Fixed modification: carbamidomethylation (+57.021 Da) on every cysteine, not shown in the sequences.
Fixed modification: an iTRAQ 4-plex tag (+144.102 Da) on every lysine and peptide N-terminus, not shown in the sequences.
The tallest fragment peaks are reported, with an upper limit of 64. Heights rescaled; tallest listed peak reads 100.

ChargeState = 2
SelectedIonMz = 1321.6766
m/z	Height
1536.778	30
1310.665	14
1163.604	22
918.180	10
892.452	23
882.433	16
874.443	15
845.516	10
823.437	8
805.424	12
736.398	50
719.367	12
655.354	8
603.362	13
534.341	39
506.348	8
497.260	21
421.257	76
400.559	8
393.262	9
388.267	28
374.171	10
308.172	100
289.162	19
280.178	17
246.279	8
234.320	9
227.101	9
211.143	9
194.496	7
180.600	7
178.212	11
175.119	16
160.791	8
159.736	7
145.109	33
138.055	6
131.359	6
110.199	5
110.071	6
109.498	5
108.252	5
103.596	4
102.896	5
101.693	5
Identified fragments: y1 175.119, y2 289.162, y6 719.367, y7 882.433, y10 1163.604, y11 1310.665, y13 1536.778, b1 308.172, b2 421.257, b3 534.341, b5 736.398, b6 823.437, b4-18 603.362, b6-18 805.424, b7-18 892.452, a1 280.178, a2 393.262, a3 506.348, PL internal 211.143, PE internal 227.101, PEF internal 374.171, whole tag 145.109
Call: YILSDSSPVPEFPLAYLTSENR - 99%
Modified residues: only the fixed ones
Formula: C118[13C]3H184N27[15N]O38
Calculated monoisotopic mass: 2641.3397 Da
Bond coverage: 12 of 21
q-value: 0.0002
Source protein: Carnitine O-palmitoyltransferase 2, mitochondrial (Cpt2, P52825)
Position in protein: 275-296
Organism: Mus musculus

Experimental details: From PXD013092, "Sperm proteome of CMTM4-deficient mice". Taxon: Mus musculus. Conditions of this sample: material: sperm; itraq mix: Cmtm4 knockout and wild type. Enzyme used for proteolysis: trypsin. The spectra were recorded on Q Exactive.